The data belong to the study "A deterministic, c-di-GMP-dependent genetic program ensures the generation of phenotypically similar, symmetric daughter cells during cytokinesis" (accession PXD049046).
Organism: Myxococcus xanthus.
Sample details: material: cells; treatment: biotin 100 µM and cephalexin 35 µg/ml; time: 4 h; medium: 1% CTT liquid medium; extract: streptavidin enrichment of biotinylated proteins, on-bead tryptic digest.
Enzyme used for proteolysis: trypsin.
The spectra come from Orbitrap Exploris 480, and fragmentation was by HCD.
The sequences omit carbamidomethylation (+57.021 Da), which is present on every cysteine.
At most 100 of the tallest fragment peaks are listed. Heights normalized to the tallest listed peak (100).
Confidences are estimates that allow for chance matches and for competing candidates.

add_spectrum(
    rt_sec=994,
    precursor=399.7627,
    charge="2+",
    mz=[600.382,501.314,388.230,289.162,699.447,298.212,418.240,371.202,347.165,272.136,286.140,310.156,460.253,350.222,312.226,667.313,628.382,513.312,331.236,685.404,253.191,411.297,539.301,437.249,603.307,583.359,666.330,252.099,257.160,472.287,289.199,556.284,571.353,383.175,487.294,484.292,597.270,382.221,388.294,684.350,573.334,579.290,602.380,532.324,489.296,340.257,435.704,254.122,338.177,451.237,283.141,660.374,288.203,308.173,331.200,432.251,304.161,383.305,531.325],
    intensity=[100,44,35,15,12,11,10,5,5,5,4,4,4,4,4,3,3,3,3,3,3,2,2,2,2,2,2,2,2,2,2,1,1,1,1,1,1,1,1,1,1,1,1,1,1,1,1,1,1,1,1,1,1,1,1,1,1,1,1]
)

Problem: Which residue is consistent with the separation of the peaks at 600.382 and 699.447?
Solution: A difference of 99.065 is observed; it matches valine (V), residue mass 99.068.

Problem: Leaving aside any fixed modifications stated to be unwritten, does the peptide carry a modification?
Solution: Nope.

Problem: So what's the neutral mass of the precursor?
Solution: By the relation M = (m/z − 1.00728) × 2, M is 797.511 Da.

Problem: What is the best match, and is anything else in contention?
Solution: VVVLVGGR
How sure: 99%

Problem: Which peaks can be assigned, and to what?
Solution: 272.136 is y3-17, 289.162 is y3, 298.212 is b3, 312.226 is int(VVL), 371.202 is y4-17, 388.230 is y4, 411.297 is b4, 484.292 is y5-17, 501.314 is y5, 583.359 is y6-17, 600.382 is y6, 699.447 is y7

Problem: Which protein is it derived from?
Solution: ABC transporter (BHS09_28925, A0AAE6G467), residues 218 to 225 (not unique: other genes encoding it, 1).

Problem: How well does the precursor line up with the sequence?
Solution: Calculated m/z 399.7634 implies an error of -1.8 ppm.

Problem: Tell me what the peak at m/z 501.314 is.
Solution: That peak, m/z 501.314, is y5: the last 5 residues (LVGGR), charge 1+.

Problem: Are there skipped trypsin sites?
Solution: It has none.